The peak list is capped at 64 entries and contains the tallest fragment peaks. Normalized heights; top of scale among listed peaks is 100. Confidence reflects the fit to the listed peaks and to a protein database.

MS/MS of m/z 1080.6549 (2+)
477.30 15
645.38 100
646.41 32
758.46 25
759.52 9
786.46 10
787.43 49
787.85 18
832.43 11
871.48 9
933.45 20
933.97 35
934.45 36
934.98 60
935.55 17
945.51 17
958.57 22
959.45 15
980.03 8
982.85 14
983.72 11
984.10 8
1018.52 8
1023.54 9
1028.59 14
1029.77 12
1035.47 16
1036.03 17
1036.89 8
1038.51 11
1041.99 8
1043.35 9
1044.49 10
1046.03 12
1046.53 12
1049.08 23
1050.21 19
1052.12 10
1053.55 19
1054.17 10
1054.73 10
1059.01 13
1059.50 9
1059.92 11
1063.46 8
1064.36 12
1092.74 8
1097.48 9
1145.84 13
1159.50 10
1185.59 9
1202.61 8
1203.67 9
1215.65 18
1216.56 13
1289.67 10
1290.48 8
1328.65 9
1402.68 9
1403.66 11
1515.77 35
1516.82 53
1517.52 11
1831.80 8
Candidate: (tmt)-TPIGSFLGSLSLLPATK(tmt) (confidence 0.90)
Modifications: a TMT 6/10/11-plex tag on the N-terminus and a TMT 6/10/11-plex tag on K17
Elemental formula: C95[13C]8H172N20[15N]2O27
Calculated mass: 2159.2971 Da
Explained intensity: 34%
Bond coverage: 7 of 16
From protein: Acetyl-CoA acetyltransferase, mitochondrial (ACAT1, P24752)
Residues: 50-66
Taxon: Homo sapiens
Observed mass: 2159.295 Da
Explained peaks:
* 477.30 = y2
* 645.38 = y4
* 646.41 = y4 13C
* 758.46 = y5
* 759.52 = y5 13C
* 832.43 = b6
* 871.48 = y6
* 945.51 = b7
* 958.57 = y7
* 959.45 = y7 13C
* 1202.61 = b10
* 1215.65 = y10
* 1216.56 = y10 13C
* 1289.67 = b11
* 1290.48 = b11 13C
* 1328.65 = y11
* 1402.68 = b12
* 1515.77 = b13

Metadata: The study's record names Homo sapiens and Bos taurus. Sample details: strain: HEK293T; material: cells. The peptides come from proteins digested with trypsin. Fragmentation by CID; spectra measured on Orbitrap Fusion Lumos. Fragment tolerance: 0.5 m/z.